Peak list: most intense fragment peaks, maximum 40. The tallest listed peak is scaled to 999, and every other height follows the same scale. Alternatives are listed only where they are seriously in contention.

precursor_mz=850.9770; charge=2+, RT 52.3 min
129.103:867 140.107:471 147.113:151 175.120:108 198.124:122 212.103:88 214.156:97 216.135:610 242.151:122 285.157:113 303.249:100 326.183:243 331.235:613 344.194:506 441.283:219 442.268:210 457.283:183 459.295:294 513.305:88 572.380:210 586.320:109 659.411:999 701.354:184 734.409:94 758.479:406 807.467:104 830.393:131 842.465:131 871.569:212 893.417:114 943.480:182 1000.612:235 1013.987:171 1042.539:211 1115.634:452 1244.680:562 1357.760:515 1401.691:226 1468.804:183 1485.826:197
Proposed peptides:
1. SKQLEDELVSLQK(+56.03)K [90%]
Monoisotopic mass: 1699.9356 Da
Bonds covered: 13 of 13
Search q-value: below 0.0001
Protein: Tropomyosin alpha-1 chain (TPM1, P09493)
Taxon: Homo sapiens
Observed mass: 1699.939 Da
Order not fixed by the main ion series: none
Assignments: 147.113 [y_1]; 331.235 [y_2]; 459.295 [y_3]; 572.380 [y_4]; 659.411 [y_5]; 758.479 [y_6]; 871.569 [y_7]; 1000.612 [y_8]; 1115.634 [y_9]; 1244.680 [y_10]; 1357.760 [y_11]; 1485.826 [y_12]; 807.467 [y_13 2+]; 216.135 [b_2]; 344.194 [b_3]; 457.283 [b_4]; 586.320 [b_5]; 701.354 [b_6]; 830.393 [b_7]; 943.480 [b_8]; 1042.539 [b_9]; 129.103 [y_1-H2O]; 441.283 [y_3-H2O]; 442.268 [y_3-NH3]; 1468.804 [y_12-NH3]; 734.409 [y_12-H2O 2+]; 198.124 [b_2-H2O]; 326.183 [b_3-H2O]; 842.465 [precursor-NH3 2+]; 214.156 [int QL-CO]; 242.151 [int QL]; 513.305 [int SLQK(+56.03)]

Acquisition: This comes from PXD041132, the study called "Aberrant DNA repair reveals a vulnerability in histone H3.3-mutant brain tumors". Species of origin: Homo sapiens. Sample conditions: strain: U2OS; material: cells (histone gel bands from total extract). Proteolysis was carried out with trypsin. Instrument and fragmentation method: Q Exactive HF, HCD.